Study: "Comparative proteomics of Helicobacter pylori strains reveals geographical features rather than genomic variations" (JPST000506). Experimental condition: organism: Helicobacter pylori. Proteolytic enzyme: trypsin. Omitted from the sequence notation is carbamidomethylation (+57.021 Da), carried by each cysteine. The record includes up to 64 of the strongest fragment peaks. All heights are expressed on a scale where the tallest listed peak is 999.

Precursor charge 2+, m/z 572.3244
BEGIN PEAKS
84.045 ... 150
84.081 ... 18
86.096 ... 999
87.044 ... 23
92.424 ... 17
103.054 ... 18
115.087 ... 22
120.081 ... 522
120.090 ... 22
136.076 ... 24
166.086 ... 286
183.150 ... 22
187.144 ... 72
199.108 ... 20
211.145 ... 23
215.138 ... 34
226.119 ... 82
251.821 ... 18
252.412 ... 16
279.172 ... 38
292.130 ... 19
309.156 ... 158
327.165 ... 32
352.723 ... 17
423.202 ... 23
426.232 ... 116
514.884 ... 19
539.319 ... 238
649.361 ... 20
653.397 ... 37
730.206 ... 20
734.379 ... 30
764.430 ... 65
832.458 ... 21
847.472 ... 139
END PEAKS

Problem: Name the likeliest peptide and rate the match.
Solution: IPTLNPQTLF
Probability: 98%
Competing matches: none

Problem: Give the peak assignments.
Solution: 84.045 -> immonium Q-NH3; 86.096 -> immonium L/I; 120.081 -> immonium F; 166.086 -> y1; 183.150 -> a2; 187.144 -> int TL-CO; 199.108 -> int PT; 211.145 -> b2; 215.138 -> int TL; 226.119 -> int PQ; 279.172 -> y2; 309.156 -> int PQT-H2O; 327.165 -> int PQT; 426.232 -> int PTLN; 539.319 -> b5; 764.430 -> b7; 832.458 -> y7; 847.472 -> b8-H2O

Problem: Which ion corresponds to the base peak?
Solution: At m/z 86.096 the ion is immonium L/I, which denotes the immonium ion of leucine or isoleucine.

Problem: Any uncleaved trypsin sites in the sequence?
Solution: Missed sites: 0.